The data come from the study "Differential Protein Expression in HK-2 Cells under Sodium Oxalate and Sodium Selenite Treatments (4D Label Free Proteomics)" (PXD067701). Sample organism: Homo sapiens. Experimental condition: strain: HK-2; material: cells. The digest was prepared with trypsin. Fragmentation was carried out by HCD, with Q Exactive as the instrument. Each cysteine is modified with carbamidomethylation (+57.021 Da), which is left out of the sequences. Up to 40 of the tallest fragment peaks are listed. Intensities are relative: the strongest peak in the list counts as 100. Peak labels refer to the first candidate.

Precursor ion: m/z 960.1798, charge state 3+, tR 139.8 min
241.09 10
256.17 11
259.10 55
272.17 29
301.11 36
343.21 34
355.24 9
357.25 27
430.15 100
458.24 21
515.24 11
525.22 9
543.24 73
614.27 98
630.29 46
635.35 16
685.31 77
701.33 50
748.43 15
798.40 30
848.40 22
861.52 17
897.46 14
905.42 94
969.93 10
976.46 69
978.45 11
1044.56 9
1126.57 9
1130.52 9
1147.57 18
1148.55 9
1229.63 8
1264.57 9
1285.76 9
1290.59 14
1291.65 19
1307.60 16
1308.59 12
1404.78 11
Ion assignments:
mz,ion
357.25,y3+ +PIK
635.35,y5+ +YD
748.43,y6+ +I
861.52,y7+ +L
1404.78,y12+
Proposed sequence: ALLDSQFSYQHAIEESVVLIYDPIK
Conf.: 0.90
Mods: none
Elemental formula: C133H204N30O41
Monoisotopic mass: 2877.4800 Da
Explained intensity: 7%
Backbone bonds with an ion: 5 of 24
Species: Homo sapiens
Measured neutral mass: 2877.518 Da